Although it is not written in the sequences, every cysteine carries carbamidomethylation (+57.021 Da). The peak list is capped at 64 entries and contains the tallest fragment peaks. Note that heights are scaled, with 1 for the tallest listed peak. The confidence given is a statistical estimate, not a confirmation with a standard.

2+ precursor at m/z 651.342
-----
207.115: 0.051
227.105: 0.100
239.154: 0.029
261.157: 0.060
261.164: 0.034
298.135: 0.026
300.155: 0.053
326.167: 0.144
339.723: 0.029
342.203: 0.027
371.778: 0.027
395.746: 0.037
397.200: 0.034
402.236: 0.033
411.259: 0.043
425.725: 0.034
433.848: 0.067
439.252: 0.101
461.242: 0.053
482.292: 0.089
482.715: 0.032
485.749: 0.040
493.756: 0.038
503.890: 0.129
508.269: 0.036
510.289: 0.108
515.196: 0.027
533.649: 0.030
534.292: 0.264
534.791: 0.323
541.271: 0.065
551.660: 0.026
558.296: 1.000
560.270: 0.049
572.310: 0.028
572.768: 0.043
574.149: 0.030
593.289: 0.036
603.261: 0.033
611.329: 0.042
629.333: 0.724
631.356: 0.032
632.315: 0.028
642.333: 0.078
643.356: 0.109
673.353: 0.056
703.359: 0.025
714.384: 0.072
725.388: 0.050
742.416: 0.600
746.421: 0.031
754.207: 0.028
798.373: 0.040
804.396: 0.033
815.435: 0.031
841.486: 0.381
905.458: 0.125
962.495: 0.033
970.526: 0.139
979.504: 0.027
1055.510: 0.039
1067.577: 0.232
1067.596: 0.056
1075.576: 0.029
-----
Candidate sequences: {"AYPEVLAPGGTAR": "near certain, 99%"}
PTMs: none
Monoisotopic mass: 1300.6776 Da
Explained intensity: 69%
Backbone bonds with an ion: 7 of 12
Neutral mass: 1300.669 Da
Order not fixed by the main ion series: A1-Y2, G9-R13
Peak annotations:
207.12 → a2
326.17 → internal PEV
342.20 → internal EVL
439.25 → internal PEVL
461.24 → y5
510.29 → internal PEVLA
534.29 → y11++
534.79 → y11++ iso1
541.27 → y6-NH3
558.30 → y6
560.27 → b5
629.33 → y7
642.33 → parent-H2O++
673.35 → b6
725.39 → y8-NH3
742.42 → y8
841.49 → y9
970.53 → y10
1067.58 → y11

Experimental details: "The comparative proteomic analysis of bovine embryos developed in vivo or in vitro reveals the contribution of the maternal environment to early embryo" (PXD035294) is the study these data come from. The sample under study is from Bos taurus. Peptides were produced with trypsin as the protease. For these measurements the instrument was timsTOF.